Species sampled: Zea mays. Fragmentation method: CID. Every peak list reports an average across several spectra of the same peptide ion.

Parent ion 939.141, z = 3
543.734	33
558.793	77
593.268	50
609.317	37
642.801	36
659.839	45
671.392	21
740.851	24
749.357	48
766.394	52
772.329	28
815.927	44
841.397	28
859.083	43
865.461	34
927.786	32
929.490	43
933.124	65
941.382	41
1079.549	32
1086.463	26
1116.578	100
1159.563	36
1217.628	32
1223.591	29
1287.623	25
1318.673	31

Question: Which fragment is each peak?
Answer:
671.392: y5
1116.578: y9
558.793: y9 2+
1217.628: y10 +T
609.317: y10 2+
1318.673: y11 +T
659.839: y11 2+
766.394: y13 2+ +NV
815.927: y14 2+ +V
865.461: y15 2+ +V
929.490: y16 2+ +Q
1079.549: y18 2+ +NW
1159.563: y19 2+ +C[Carbamidomethyl]
1223.591: y20 2+ +Q
1287.623: y21 2+ +Q
772.329: b6
1086.463: b8 +WQ
941.382: b7-NH3
933.124: precursor-H2O 3+
593.268: int PANYF

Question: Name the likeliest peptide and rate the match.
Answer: QIQQC[Carbamidomethyl]NWQVVNVTTPANYFHVLR
Estimated probability: 99%